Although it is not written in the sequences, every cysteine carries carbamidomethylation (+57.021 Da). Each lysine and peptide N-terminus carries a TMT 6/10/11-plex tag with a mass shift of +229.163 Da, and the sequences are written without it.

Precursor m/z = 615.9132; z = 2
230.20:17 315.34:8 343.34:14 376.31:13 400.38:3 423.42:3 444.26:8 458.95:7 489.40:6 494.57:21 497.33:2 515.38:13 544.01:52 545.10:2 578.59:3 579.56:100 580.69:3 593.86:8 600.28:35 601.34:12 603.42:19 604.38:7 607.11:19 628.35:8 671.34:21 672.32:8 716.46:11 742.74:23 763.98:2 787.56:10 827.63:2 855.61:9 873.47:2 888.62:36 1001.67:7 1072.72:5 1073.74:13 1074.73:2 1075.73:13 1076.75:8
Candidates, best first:
- ITAINIK (0.99)
Theoretical neutral mass: 1229.8113 Da
Precursor error: +0.4 ppm
Explained intensity: 34%
Bond coverage: 6 of 6
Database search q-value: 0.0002
Species: Paratrimastix pyriformis
Order not fixed by the main ion series: none
Peak assignments:
230.20 17 unassigned
315.34 8 a1
343.34 14 b1
376.31 13 y1
400.38 3 unassigned
423.42 3 unassigned
444.26 8 b2
458.95 7 unassigned
489.40 6 y2
494.57 21 unassigned
497.33 2 b3-H2O
515.38 13 b3
544.01 52 unassigned
545.10 2 unassigned
578.59 3 unassigned
579.56 100 unassigned
580.69 3 unassigned
593.86 8 unassigned
600.28 35 unassigned
601.34 12 unassigned
603.42 19 y3
604.38 7 y3 isotope
607.11 19 prec-H2O 2+
628.35 8 b4
671.34 21 unassigned
672.32 8 unassigned
716.46 11 y4
742.74 23 unassigned
763.98 2 unassigned
787.56 10 y5
827.63 2 a6
855.61 9 b6
873.47 2 unassigned
888.62 36 y6
1001.67 7 unassigned
1072.72 5 unassigned
1073.74 13 unassigned
1074.73 2 unassigned
1075.73 13 unassigned
1076.75 8 unassigned

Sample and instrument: Taxon: Paratrimastix pyriformis. Recorded for this sample: material: cells; tmt channels: differential centrifugation subcellular fractions (LOPIT). Digestion was done with trypsin. Instrument and fragmentation method: Orbitrap Fusion, CID. Fragment tolerance: 0.5 m/z.